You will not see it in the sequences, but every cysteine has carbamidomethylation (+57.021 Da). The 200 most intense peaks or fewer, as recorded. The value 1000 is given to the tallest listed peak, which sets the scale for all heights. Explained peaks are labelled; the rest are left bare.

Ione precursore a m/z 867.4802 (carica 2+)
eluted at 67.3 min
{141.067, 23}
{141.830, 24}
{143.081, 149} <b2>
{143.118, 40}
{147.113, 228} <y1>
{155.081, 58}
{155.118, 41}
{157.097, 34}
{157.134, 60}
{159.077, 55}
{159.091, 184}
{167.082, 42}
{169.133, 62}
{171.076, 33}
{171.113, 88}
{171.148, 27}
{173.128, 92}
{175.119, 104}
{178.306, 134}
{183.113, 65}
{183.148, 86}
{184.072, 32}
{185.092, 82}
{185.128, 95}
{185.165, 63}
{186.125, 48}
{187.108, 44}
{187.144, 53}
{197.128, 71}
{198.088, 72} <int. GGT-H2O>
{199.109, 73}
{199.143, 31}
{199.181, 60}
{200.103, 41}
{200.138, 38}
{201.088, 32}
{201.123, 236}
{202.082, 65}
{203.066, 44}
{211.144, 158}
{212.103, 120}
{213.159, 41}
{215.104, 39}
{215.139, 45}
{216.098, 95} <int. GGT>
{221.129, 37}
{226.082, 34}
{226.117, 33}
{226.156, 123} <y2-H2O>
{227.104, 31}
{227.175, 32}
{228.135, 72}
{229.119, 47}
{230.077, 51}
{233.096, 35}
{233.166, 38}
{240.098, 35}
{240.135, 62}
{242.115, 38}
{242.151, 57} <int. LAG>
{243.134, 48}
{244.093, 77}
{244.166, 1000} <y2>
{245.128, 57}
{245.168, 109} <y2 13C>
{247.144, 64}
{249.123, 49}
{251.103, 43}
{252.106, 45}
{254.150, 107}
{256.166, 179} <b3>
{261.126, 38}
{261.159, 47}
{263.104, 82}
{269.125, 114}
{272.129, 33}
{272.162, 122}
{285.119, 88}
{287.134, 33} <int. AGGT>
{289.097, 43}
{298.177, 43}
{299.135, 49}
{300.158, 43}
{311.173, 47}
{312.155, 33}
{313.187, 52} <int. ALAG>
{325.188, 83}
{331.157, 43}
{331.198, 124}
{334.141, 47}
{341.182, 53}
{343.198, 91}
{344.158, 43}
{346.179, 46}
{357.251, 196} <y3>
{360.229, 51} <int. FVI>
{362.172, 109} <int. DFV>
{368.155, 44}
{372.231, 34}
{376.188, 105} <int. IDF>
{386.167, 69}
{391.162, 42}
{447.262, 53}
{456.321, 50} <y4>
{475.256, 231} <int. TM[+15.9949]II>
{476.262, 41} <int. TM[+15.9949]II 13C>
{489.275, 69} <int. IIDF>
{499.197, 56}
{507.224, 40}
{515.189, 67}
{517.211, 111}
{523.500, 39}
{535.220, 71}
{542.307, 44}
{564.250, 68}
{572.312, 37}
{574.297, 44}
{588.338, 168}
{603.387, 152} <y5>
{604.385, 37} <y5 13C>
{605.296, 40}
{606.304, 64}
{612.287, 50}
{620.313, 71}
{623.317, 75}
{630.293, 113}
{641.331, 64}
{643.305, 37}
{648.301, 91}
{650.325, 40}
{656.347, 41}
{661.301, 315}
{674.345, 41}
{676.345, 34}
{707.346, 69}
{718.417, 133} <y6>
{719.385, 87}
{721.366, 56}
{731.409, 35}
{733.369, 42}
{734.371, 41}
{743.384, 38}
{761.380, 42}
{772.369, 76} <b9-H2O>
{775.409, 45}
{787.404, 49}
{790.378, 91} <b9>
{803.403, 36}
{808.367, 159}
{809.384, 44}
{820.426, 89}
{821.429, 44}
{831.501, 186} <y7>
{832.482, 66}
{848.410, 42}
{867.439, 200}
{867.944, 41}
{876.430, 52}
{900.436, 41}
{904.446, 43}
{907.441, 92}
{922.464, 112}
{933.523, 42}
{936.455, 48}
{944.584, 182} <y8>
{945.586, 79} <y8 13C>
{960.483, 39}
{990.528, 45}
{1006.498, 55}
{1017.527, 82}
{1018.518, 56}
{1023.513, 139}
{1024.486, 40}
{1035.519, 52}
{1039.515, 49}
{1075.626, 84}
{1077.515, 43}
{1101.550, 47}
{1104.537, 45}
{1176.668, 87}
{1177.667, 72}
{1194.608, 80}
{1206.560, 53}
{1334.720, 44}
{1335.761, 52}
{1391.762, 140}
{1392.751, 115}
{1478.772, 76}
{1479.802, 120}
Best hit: AALAGGTTM[+15.9949]IIDFVIPK
Confidence: very high
Close rivals: n/a
Theoretical neutral mass: 1732.9433 Da
Explained intensity: 27%
Backbone bonds with an ion: 10 of 16
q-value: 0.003
Neutral mass: 1732.946 Da

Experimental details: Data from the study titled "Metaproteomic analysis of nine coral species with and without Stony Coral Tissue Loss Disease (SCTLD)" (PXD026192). Recorded for this sample: organism: Meandrina meandrites; material: coral nubbin (tissue with skeleton). The protease here was trypsin. Mass spectrometer: Orbitrap Fusion Lumos.